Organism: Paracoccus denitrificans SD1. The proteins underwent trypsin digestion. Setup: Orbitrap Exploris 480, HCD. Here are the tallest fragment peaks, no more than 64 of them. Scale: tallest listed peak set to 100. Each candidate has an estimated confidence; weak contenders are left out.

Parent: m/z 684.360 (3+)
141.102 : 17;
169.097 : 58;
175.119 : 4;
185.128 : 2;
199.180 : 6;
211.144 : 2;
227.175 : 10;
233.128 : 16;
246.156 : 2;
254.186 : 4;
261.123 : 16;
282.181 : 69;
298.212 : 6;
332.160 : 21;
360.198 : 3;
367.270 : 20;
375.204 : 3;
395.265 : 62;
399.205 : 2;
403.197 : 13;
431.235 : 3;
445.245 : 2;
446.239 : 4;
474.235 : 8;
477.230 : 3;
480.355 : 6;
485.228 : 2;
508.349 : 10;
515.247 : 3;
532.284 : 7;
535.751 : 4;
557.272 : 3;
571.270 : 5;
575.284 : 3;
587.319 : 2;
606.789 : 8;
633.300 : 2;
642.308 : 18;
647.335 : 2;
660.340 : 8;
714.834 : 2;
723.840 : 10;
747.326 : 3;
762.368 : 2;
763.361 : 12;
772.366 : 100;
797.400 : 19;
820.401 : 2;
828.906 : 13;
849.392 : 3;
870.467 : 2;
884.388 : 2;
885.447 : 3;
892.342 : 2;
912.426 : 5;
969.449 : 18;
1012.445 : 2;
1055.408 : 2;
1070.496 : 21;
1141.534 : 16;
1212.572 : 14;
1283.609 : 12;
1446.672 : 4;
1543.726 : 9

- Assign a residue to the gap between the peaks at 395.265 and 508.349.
  The separation is 113.084, consistent with leucine or isoleucine (L/I) at residue mass 113.084.

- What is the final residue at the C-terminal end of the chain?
  R, arginine.

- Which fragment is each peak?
  141.102 = a(2), 169.097 = b(2), 175.119 = y(1), 185.128 = internal-AI, 199.180 = internal-IL-CO, 211.144 = internal-IP, 227.175 = internal-IL, 233.128 = internal-PY-CO, 246.156 = y(2), 254.186 = a(3), 261.123 = internal-PY, 282.181 = b(3), 298.212 = internal-AIL, 332.160 = internal-PYA, 360.198 = y(3), 367.270 = a(4), 395.265 = b(4), 399.205 = y(7)(2+), 403.197 = internal-PYAA, 431.235 = y(4), 445.245 = internal-IPYA, 474.235 = internal-PYAAA, 480.355 = a(5), 485.228 = y(9)(2+), 508.349 = b(5), 532.284 = y(5), 535.751 = y(10)(2+), 571.270 = y(11)(2+), 575.284 = internal-PYAAAT, 606.789 = y(12)(2+), 633.300 = y(13)-H2O(2+), 642.308 = y(13)(2+), 660.340 = y(6), 714.834 = y(14)-H2O(2+), 723.840 = y(14)(2+), 763.361 = y(15)-H2O(2+), 772.366 = y(15)(2+), 797.400 = y(7), 820.401 = y(16)-NH3(2+), 828.906 = y(16)(2+), 885.447 = y(17)(2+), 912.426 = y(8), 969.449 = y(9), 1070.496 = y(10), 1141.534 = y(11), 1212.572 = y(12), 1283.609 = y(13), 1446.672 = y(14), 1543.726 = y(15)

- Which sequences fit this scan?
  PAILIPYAAATGDHQTANAR (prob. 99%)

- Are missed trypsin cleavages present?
  Missed cleavages: none.

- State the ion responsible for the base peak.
  m/z 772.366 is due to y(15)(2+), that is, the last 15 residues (PYAAATGDHQTANAR), charge 2+.